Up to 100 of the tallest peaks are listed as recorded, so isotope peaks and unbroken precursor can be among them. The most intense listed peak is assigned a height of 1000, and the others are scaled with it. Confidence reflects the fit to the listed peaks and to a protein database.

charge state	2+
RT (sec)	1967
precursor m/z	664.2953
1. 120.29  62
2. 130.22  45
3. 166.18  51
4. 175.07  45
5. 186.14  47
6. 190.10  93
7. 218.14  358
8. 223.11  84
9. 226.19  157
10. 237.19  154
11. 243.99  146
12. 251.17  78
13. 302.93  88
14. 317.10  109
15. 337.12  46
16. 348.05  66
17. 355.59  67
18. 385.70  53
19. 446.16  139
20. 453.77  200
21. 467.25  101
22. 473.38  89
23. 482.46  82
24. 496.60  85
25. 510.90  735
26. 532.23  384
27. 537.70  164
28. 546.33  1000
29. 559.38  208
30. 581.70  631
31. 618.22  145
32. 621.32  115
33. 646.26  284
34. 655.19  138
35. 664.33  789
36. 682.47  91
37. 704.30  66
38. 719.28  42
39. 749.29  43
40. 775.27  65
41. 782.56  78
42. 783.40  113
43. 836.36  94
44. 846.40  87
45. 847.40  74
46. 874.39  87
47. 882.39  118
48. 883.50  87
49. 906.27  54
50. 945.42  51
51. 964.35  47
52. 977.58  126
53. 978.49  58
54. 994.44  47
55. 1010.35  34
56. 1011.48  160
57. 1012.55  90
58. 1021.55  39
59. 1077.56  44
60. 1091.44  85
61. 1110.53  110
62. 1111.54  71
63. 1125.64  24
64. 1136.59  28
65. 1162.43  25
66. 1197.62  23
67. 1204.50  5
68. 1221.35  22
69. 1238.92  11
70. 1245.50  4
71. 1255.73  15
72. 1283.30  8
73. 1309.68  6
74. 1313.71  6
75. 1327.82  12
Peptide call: GC(cam)VEVHSHNAAF, very high, 99%
PTMs: carbamidomethylation on C2 | Chemical formula: C56H82N18O18S | Error: -1.1 ppm | Explained intensity: 54% | Measured neutral mass: 1326.576 Da | Termini: one end was not made by the enzyme | Stretches of unproven order: G1-C2
Labelled peaks: y(1) (166.18), a(2) (190.10), b(2) (218.14), y(2) (237.19), b(3) (317.10), b(4) (446.16), b(8) 2+ (453.77), b(9) 2+ (510.90), b(10) 2+ (546.33), y(5) (559.38), b(11) 2+ (581.70), y(6) (646.26), prec-H2O 2+ (655.19), y(7) (783.40), y(8) (882.39), b(8) (906.27), y(9)-NH3 (994.44), y(9) (1011.48), y(9) isotope (1012.55), b(10) (1091.44), y(10) (1110.53), y(10) isotope (1111.54), b(11) (1162.43)

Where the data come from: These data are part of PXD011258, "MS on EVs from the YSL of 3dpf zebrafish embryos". Biological source: Danio rerio. Experimental condition: material: extracellular vesicles. The protein sample was treated with trypsin for digestion. Data were collected with HCD fragmentation on LTQ Orbitrap. MS2 resolution: low (0.5 m/z tolerance).